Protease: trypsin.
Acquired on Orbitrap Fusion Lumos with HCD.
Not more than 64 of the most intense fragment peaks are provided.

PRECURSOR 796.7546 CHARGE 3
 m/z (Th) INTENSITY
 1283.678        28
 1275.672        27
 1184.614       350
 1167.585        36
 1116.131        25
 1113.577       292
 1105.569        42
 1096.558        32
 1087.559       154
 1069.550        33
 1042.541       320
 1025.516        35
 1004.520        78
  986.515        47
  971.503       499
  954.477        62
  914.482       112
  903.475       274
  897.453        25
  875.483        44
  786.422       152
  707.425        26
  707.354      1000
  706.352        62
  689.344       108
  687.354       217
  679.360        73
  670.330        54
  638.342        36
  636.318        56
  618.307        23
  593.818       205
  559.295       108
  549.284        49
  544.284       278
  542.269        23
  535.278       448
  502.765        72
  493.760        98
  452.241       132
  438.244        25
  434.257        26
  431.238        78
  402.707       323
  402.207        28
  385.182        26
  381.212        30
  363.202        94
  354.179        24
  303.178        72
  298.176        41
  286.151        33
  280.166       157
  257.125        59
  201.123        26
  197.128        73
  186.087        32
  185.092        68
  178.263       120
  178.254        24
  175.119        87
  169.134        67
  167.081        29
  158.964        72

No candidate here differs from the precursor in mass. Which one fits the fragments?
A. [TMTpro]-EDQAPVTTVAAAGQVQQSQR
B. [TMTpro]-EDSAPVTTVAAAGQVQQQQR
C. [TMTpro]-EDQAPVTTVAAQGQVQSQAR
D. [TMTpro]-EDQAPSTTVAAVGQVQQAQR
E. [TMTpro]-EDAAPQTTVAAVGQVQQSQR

It's B: [TMTpro]-EDSAPVTTVAAAGQVQQQQR.

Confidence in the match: very high, 99%
Interpreted peaks:
169.134 → internal PV-CO
175.119 → y1
186.087 → internal GQ
197.128 → internal PV
201.123 → internal VT
257.125 → internal QQ
280.166 → internal PVT-H2O
286.151 → y2-NH3
298.176 → internal PVT
303.178 → y2
385.182 → internal QQQ
431.238 → y3
434.257 → b1
542.269 → y4-NH3
549.284 → b2
559.295 → y4
618.307 → b3-H2O
636.318 → b3
670.330 → y5-NH3
679.360 → a4
687.354 → y5
689.344 → b4-H2O
707.354 → b4
786.422 → y6
875.483 → a6
897.453 → y7-NH3
903.475 → b6
914.482 → y7
954.477 → y8-NH3
971.503 → y8
986.515 → b7-H2O
1004.520 → b7
1025.516 → y9-NH3
1042.541 → y9
1087.559 → b8-H2O
1096.558 → y10-NH3
1105.569 → b8
1113.577 → y10
1167.585 → y11-NH3
1184.614 → y11
1275.672 → b10
1283.678 → y12